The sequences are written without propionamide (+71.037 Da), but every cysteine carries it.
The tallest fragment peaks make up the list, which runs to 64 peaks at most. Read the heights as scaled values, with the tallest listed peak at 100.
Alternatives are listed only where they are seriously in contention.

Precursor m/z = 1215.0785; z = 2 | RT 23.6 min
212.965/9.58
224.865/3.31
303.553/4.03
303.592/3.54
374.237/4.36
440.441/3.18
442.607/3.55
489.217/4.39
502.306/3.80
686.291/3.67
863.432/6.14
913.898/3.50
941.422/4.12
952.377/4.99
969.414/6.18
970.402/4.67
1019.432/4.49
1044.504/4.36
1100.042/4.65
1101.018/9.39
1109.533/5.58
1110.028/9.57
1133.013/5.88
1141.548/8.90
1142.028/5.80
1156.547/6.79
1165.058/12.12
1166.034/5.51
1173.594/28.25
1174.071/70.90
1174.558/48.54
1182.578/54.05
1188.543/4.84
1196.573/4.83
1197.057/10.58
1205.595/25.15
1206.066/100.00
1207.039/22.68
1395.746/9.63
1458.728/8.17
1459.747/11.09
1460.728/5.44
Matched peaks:
y3+ +LNK	374.237
y4+ +Q	502.306
y10+	1205.595
y12+ +PR	1458.728
b4+	489.217
b8+	969.414
y10-NH3+	1188.543
y19-NH3++	1141.548
b6-NH3+	686.291
b8-NH3+	952.377
a8+	941.422
Peptide: QTMQVDEHPRPQTTM(+15.99)EQLNK at M+2
Posterior probability: 70%
Lower-ranked matches: QTMQVDEHPRP(+15.99)QTTMEQLNK at M+2 (5%)
Measured neutral mass: 2428.142 Da (M+2 peak)

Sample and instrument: Biological source: Bos taurus. Protein cleavage by trypsin. Data were collected on Q Exactive HF.